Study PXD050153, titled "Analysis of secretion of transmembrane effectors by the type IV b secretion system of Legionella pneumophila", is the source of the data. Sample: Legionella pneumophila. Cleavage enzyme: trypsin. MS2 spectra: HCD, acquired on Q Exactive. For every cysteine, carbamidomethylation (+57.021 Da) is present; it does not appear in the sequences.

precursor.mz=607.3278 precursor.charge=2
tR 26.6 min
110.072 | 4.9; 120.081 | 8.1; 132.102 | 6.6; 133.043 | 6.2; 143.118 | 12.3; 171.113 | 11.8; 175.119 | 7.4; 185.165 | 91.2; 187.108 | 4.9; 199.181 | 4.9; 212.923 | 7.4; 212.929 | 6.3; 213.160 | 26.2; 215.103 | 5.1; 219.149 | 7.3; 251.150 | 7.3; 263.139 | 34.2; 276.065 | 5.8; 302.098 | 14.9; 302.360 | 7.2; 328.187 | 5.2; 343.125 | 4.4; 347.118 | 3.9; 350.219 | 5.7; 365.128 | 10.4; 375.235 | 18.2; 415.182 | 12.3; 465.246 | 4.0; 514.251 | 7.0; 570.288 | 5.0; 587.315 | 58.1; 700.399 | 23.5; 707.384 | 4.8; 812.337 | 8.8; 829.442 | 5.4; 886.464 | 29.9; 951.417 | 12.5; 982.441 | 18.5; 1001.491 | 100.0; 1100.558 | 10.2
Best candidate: IVDGEIPDSIR
Probability correct: 0.99
Mods: none
Chemical formula: C52H88N14O19
Monoisotopic mass: 1212.6350 Da
Precursor mass error: +5.0 ppm
Intensity explained: 68%
Bonds covered: 8 of 10
Protein match: ATP-dependent Clp protease ATP-binding subunit ClpA (clpA, A0AAN5Q503)
Residues: 236-246
Species: Legionella pneumophila
Precursor neutral mass: 1212.641 Da
Order not shown by the fragments: P7-D8, S9-I10
Peak annotations:
- 175.119: y1
- 185.165: a2
- 187.108: int(VD-CO)
- 213.160: b2
- 215.103: int(VD)
- 302.098: int(DGE)
- 328.187: b3
- 375.235: y3
- 415.182: int(DGEI)
- 514.251: b5
- 570.288: y5-NH3
- 587.315: y5
- 700.399: y6
- 829.442: y7
- 886.464: y8
- 1001.491: y9
- 1100.558: y10